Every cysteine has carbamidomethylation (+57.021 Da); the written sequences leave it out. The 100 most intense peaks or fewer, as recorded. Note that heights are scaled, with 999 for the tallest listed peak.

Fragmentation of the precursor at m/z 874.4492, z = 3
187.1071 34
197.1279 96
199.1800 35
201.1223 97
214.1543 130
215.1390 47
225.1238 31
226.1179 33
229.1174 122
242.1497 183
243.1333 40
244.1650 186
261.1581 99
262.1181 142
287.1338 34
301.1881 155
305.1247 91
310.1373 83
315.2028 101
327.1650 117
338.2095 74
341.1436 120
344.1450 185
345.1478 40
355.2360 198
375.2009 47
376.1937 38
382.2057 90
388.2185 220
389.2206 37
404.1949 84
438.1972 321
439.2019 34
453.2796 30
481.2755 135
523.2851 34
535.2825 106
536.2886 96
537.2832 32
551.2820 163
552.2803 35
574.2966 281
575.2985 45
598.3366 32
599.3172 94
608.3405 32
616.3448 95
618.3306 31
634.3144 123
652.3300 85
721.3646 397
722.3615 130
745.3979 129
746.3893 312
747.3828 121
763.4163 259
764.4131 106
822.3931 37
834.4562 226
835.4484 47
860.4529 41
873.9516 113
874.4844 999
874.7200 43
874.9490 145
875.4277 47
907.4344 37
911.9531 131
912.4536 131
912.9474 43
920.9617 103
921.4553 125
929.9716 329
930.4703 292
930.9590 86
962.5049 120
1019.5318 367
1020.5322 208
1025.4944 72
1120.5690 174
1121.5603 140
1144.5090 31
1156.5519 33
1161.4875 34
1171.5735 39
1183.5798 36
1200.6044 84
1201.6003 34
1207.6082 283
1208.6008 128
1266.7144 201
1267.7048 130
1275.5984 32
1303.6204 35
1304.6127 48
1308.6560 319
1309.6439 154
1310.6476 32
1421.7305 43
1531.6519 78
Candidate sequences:
  QLLFNFPPDQLTSTGQLFWSGPK (99%)
Modified residues: none | Chemical formula: C124H181N29O34 | Calculated mass: 2620.3326 Da | Mass error: -2.6 ppm | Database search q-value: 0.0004 | From protein: E1 ubiquitin-activating enzyme (PSYICH_LOCUS677, A0A9P0CED6) | Protein's organism: Psylliodes chrysocephalus | Residues the ladder does not order: Q1-L2, F4-N5, P8-Q10, P22-K23
Peak labels: [(197.1279, "int LT-H2O"), (214.1543, "a2"), (215.1390, "int LT"), (225.1238, "b2-NH3"), (242.1497, "b2"), (244.1650, "y2"), (261.1581, "int LF"), (262.1181, "int FN"), (287.1338, "int TGQ"), (301.1881, "y3"), (310.1373, "int PPD"), (338.2095, "b3-NH3"), (341.1436, "int PDQ"), (355.2360, "b3"), (375.2009, "int LFN"), (388.2185, "y4"), (389.2206, "int QLF"), (438.1972, "int PPDQ"), (439.2019, "int PPDQ isotope"), (551.2820, "int PPDQL"), (552.2803, "int PPDQL isotope"), (574.2966, "y5"), (575.2985, "int QLFW"), (598.3366, "b5-H2O"), (599.3172, "b5-NH3"), (616.3448, "b5"), (652.3300, "int PPDQLT"), (721.3646, "y6"), (722.3615, "y6 isotope"), (745.3979, "b6-H2O"), (746.3893, "b6-NH3"), (763.4163, "b6"), (764.4131, "b6 isotope"), (834.4562, "y7"), (860.4529, "b7"), (920.9617, "y17-H2O^2"), (921.4553, "y17-H2O^2 isotope"), (929.9716, "y17^2"), (930.4703, "y17^2 isotope"), (962.5049, "y8"), (1019.5318, "y9"), (1020.5322, "y9 isotope"), (1120.5690, "y10"), (1183.5798, "b10-NH3"), (1200.6044, "b10"), (1201.6003, "b10 isotope"), (1207.6082, "y11"), (1308.6560, "y12"), (1421.7305, "y13")]

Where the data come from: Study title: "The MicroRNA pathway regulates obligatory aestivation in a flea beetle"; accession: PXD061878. Sample species: Psylliodes chrysocephalus. Sample conditions: material: whole body, adult females (pool of 4). The sample was digested using trypsin. Instrument: Q Exactive; fragmentation: HCD.